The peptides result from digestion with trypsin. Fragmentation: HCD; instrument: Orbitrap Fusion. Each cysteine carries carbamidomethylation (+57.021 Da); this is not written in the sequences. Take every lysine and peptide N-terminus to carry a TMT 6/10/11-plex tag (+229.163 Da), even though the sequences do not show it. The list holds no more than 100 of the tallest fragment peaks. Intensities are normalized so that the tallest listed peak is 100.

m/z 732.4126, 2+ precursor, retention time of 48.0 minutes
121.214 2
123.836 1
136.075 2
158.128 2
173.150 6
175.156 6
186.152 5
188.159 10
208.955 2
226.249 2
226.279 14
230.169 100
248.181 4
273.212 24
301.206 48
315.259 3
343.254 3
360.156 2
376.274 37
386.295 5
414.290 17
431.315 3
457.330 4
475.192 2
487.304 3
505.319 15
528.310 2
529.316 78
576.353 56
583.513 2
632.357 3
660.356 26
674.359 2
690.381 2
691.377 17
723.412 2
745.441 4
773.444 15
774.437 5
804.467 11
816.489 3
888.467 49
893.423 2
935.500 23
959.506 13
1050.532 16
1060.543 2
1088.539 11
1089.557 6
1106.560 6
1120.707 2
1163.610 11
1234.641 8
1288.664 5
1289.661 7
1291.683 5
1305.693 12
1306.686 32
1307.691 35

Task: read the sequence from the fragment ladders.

The precursor at m/z 732.4126, charge 2+, has a neutral mass of 1462.811 Da.

y series (read from the C-terminus; start 19.018, water plus a proton):
y1 376.274: +357.256 = K(+229.16)
y2 505.319: +129.045 = E
y3 576.353: +71.034 = A
y4 691.377: +115.024 = D
y5 804.467: +113.090 = L/I
y6 935.500: +131.033 = M
y7 1050.532: +115.032 = D
y8 1163.610: +113.078 = L/I
Last y -> MH+ (whole peptide): 300.21 = A with the terminal +229.16

b fragments, read from the N-terminus, starting with one proton (1.007):
b1 301.206: +300.199 = A with the terminal +229.16
b2 414.290: +113.084 = L/I
b3 529.316: +115.026 = D
b4 660.356: +131.040 = M
b5 773.444: +113.088 = L/I
b6 888.467: +115.023 = D
b7 959.506: +71.039 = A
b8 1088.539: +129.033 = E
From: last b ion; to: whole peptide (MH+ - H2O); difference: 357.27 = K(+229.16)

Peptide match ALDMLDAEK; calc. mass 1462.811 Da. Telling L from I takes more than these masses.

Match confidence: very strong, 99%
Peak labels: 230.169 [tag ion], 273.212 [a1], 301.206 [b1], 360.156 [internal LDM], 376.274 [y1], 386.295 [a2], 414.290 [b2], 487.304 [y2-H2O], 505.319 [y2], 529.316 [b3], 576.353 [y3], 660.356 [b4], 674.359 [y4-NH3], 691.377 [y4], 723.412 [precursor-H2O^2], 745.441 [a5], 773.444 [b5], 804.467 [y5], 888.467 [b6], 935.500 [y6], 959.506 [b7], 1050.532 [y7], 1088.539 [b8], 1163.610 [y8]